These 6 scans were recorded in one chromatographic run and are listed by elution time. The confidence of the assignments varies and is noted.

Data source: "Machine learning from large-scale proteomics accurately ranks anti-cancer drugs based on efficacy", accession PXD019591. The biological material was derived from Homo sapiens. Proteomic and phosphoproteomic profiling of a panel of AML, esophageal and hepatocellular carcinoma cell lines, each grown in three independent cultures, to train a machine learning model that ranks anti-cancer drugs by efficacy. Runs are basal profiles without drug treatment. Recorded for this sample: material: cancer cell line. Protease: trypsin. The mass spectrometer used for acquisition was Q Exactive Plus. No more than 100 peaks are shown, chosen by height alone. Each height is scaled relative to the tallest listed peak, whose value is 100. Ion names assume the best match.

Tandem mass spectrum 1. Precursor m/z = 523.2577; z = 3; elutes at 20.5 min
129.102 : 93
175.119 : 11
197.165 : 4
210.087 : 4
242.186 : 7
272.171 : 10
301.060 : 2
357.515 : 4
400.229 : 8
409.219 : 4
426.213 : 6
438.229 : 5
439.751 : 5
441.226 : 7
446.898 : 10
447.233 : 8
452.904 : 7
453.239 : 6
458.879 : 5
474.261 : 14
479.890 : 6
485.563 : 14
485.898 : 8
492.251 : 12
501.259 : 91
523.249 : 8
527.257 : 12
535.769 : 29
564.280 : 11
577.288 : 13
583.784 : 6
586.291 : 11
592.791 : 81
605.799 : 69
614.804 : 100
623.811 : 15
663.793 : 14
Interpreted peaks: y1+ +R 175.119, y3+ +PQ 400.229, y7++ 409.219, y9++ +PS 501.259, y12++ +GTS(ph) 663.793, y13+++ +K 485.563, b2+ +LK 242.186, y9-H2O++ 492.251, y10-H3PO4++ 535.769, y11-H3PO4++ 586.291, y12-H3PO4++ 614.804, y13+++ 13C 485.898
First choice: LKGTS(ph)PSSSSRPQR
Probability: 85%
Precursor error: -0.2 ppm; Matched intensity: 43%

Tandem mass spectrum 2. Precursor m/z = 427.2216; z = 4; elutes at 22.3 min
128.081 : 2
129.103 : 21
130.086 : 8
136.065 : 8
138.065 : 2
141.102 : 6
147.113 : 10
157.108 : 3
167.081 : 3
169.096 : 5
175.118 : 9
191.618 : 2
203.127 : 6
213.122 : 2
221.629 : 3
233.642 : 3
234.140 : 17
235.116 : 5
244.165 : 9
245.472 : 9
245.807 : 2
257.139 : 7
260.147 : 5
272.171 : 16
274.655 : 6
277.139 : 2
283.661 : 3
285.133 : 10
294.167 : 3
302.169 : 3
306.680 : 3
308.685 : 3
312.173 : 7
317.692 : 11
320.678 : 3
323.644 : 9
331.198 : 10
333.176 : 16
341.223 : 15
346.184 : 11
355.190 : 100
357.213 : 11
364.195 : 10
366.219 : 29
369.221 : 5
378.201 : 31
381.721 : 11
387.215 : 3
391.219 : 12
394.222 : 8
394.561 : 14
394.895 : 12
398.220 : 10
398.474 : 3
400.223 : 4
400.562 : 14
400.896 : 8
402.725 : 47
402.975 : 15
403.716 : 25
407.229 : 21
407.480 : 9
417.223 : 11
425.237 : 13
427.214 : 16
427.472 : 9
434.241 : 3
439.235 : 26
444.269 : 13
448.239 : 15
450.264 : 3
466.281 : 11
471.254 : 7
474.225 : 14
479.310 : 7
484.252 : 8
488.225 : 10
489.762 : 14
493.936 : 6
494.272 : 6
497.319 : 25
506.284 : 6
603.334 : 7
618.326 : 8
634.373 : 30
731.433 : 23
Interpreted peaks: y1+ +K 147.113, y2+ +P 244.165, y3+ +P 341.223, y4+ +R 497.319, y5+ +H 634.373, y5++ 317.692, y6+ +P 731.433, y6++ 366.219, y8++ +PA 450.264, b3++ +RER 221.629, b5++ +PT 320.678, b8++ +S(ph)PA 488.225, y1-H2O+ 129.103, y1-NH3+ 130.086, y4-H2O+ 479.310, b6-H3PO4++ 355.190, b7-H3PO4++ 403.716, b8-H3PO4++ 439.235, precursor-H3PO4++++ 402.725, internal PA-CO 141.102, internal PA 169.096, internal HR 294.167, internal PHR 391.219, internal ERPT 484.252, precursor-H3PO4++++ 13C 402.975
First choice: RERPTS(ph)PAPHRPPK
Probability: 95%
Next best: RERPT(ph)SPAPHRPPK - 5%
Precursor error: -0.0 ppm; Matched intensity: 47%

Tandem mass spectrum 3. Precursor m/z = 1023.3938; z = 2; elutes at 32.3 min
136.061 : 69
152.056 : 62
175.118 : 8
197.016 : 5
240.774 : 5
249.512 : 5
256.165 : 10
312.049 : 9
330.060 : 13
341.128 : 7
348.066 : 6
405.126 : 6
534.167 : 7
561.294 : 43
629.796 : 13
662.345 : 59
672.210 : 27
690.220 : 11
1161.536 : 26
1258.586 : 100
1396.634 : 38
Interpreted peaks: y1+ +R 175.118, y5+ 561.294, y6+ +T 662.345, y11+ 1161.536, y12+ +P 1258.586, y12++ 629.796, b3+ +M(ox)PC(cam) 405.126, b4+ +E 534.167, b3-CH4SO+ 341.128, b6-H3PO4+ 690.220
First choice: M(ox)PC(cam)ESS(ph)PPESADTPTSTR
Probability: 70%
Next best: M(ox)PC(cam)ES(ph)SPPESADTPTSTR - 20%

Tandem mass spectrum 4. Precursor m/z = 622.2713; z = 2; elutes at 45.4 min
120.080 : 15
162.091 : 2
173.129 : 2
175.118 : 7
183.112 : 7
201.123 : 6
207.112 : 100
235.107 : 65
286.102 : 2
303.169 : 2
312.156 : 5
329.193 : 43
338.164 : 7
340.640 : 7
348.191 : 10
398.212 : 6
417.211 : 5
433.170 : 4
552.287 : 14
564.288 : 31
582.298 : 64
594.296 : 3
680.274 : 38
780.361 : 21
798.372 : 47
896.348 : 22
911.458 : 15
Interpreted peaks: y1+ +R 175.118, y3+ +PG 329.193, y6+ +PSS(ph) 680.274, y6++ 340.640, y8+ +SE 896.348, b2+ +SF 235.107, b3+ +L 348.191, y4-H3PO4+ 398.212, y6-H3PO4+ 582.298, y8-H3PO4+ 798.372, y9-H3PO4+ 911.458, b4-H2O+ 417.211, a2+ 207.112, internal LS-CO 173.129, internal LS-H2O 183.112, internal LS 201.123, immonium F 120.080
First choice: SFLSEPSS(ph)PGR
Probability: 95%
Precursor error: -0.1 ppm; Matched intensity: 83%

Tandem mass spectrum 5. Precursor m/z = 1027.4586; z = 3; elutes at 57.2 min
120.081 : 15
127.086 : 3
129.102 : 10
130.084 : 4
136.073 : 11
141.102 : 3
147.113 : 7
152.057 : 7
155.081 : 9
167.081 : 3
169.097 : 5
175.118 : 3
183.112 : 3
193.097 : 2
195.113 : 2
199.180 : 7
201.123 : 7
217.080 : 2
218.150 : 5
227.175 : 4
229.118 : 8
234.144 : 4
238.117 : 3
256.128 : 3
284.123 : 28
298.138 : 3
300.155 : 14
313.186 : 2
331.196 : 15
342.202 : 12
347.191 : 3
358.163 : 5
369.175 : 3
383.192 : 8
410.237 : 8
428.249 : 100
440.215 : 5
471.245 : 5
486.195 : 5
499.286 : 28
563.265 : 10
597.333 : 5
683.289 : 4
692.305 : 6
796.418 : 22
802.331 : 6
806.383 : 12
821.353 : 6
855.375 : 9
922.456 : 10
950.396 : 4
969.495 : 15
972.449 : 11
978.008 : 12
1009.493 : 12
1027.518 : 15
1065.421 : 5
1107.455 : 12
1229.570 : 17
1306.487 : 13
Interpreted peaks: y1+ +K 147.113, y2+ +S 234.144, y3+ +P 331.196, y4+ +P 428.249, y5+ +A 499.286, y8+ +PAE 796.418, y17++ 855.375, b2+ +LI 227.175, b3+ +D 342.202, b9+ 972.449, y1-H2O+ 129.102, y1-NH3+ 130.084, y3-H2O+ 313.186, y4-H2O+ 410.237, y10-H3PO4+ 922.456, y11-H3PO4+ 1009.493, y13-H3PO4+ 1229.570, y17-H3PO4++ 806.383, a2+ 199.180, internal PG-CO 127.086, internal PA-CO 141.102, internal PG 155.081, internal PA 169.097, internal PP 195.113, internal ID-CO 201.123, internal ID 229.118, internal PGE 284.123, internal PAE 298.138, internal DLE 358.163, internal PAEA 369.175, internal PGEV 383.192, internal PGEVG 440.215, internal IDLE 471.245
First choice: LIDLEDSADVGDQPGEVGYSGS(ph)PAEAPPSK
Probability: 85%
Precursor error: -0.2 ppm; Matched intensity: 67%

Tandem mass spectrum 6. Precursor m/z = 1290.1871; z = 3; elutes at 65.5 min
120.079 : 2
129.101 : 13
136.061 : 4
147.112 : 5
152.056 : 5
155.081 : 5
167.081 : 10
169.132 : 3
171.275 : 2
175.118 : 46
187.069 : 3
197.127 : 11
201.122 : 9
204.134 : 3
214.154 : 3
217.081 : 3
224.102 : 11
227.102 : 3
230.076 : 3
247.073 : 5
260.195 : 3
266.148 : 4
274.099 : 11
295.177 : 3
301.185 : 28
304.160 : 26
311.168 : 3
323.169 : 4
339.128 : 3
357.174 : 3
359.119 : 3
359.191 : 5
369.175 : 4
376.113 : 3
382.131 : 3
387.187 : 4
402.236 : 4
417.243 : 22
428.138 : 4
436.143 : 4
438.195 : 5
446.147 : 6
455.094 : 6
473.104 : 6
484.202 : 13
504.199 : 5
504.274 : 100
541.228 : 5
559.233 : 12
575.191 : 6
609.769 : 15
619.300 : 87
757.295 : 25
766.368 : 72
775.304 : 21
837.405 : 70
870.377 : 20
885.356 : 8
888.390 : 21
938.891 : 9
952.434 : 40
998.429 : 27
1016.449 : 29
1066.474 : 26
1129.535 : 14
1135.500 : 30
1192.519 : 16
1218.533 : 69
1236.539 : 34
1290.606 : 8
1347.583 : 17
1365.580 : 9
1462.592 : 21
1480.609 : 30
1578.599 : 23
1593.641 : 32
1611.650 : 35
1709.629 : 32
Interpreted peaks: y1+ +R 175.118, y2+ +E 304.160, y3+ +L 417.243, y4+ +S 504.274, y5+ +D 619.300, y6+ +F 766.368, y7+ +A 837.405, y8+ +D 952.434, y9+ +N 1066.474, y13+ 1578.599, y14+ +M 1709.629, b2+ +LS 201.122, b4+ +GE 387.187, b6+ +GD 559.233, b8+ +TD 775.304, b9+ +L 888.390, b11+ +GA 1016.449, b12+ +L 1129.535, y10-H3PO4+ 1135.500, y11-H3PO4+ 1236.539, y12-H3PO4+ 1365.580, y13-H3PO4+ 1480.609, y14-H3PO4+ 1611.650, b4-H2O+ 369.175, b6-H2O+ 541.228, b8-H2O+ 757.295, b9-H2O+ 870.377, b11-H2O+ 998.429, a4+ 359.191, internal GP 155.081, internal GE 187.069, internal DT 217.081, internal ND 230.076, internal MD 247.073, internal DLGA 357.174, internal GEGD 359.119, internal MDE 376.113, immonium F 120.079
First choice: LSGEGDTDLGALSNDGSDDGPSVMDETS(ph)NDAFDSLER
Probability: 90%
Next best: LSGEGDTDLGALSNDGSDDGPSVMDET(ph)SNDAFDSLER - 10%
Precursor error: -0.8 ppm; Matched intensity: 70%